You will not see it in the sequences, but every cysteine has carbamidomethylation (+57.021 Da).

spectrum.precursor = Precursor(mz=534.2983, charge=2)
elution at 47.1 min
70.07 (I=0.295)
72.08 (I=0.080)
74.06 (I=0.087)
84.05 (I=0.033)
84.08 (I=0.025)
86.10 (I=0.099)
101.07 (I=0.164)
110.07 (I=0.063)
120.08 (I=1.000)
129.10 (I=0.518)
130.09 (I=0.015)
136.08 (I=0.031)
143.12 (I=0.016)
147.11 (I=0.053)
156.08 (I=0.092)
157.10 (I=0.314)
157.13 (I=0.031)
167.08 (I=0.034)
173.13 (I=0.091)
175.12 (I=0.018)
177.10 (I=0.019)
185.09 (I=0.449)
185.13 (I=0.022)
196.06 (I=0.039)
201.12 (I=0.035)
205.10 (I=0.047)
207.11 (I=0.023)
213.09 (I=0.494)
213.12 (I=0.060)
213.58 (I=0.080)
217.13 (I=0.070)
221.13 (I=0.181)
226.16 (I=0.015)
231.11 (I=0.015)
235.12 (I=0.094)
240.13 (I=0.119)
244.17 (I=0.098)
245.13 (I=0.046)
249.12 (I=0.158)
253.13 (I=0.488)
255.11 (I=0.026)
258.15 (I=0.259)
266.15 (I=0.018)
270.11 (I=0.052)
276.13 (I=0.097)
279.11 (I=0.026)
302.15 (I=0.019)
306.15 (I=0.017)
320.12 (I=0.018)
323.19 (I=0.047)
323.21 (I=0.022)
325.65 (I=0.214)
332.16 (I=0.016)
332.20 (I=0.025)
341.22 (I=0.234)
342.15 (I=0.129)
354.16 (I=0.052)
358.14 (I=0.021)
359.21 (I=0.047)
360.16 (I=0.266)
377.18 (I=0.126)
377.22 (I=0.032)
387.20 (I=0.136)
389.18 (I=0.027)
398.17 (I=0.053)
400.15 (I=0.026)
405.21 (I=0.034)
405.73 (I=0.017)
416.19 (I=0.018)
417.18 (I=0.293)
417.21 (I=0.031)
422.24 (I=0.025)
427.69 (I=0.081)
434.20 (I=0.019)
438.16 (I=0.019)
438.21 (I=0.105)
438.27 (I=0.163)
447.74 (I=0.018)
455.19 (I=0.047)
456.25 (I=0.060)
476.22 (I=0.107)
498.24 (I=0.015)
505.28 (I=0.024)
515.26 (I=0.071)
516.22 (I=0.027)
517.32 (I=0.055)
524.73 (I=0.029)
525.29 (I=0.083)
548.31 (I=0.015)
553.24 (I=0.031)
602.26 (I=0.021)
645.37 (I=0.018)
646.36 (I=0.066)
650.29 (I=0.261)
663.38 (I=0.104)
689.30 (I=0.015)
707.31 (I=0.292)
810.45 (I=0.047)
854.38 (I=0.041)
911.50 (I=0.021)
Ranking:
1) GVTFQPPPPK, 0.99
Modified residues: none; Calculated mass: 1066.5811 Da; Precursor mass error: +0.9 ppm; From protein: malate dehydrogenase (CNAG_03266, J9VPV1); Residues: 326-335; Precursor neutral mass: 1066.582 Da; Residues whose order the peaks leave open: G1-V2, Q5-P6
Matched peaks: [(70.07, "P immonium"), (72.08, "V immonium"), (74.06, "T immonium"), (84.05, "Q-17 immonium"), (84.08, "K-17 immonium"), (101.07, "Q immonium"), (120.08, "F immonium"), (129.10, "a2"), (130.09, "y1-17"), (147.11, "y1"), (157.10, "b2"), (226.16, "y2-18"), (240.13, "b3-18"), (244.17, "y2"), (258.15, "b3"), (323.21, "y3-18"), (332.20, "y6(2+)"), (341.22, "y3"), (377.18, "TFQ internal"), (377.22, "a4"), (387.20, "b4-18"), (405.21, "b4"), (405.73, "y7(2+)"), (438.27, "y4"), (447.74, "y8-17(2+)"), (456.25, "y8(2+)"), (515.26, "b5-18"), (525.29, "parent-18(2+)"), (646.36, "y6-17"), (663.38, "y6"), (810.45, "y7"), (911.50, "y8")]

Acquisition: Biological source: Cryptococcus neoformans VNI. Conditions of this sample: strain: clinical isolate 2807 (VNI); material: cytoplasmic protein extract of yeast cells; medium: minimal medium. Digest: trypsin. Acquisition instrument: Q Exactive HF.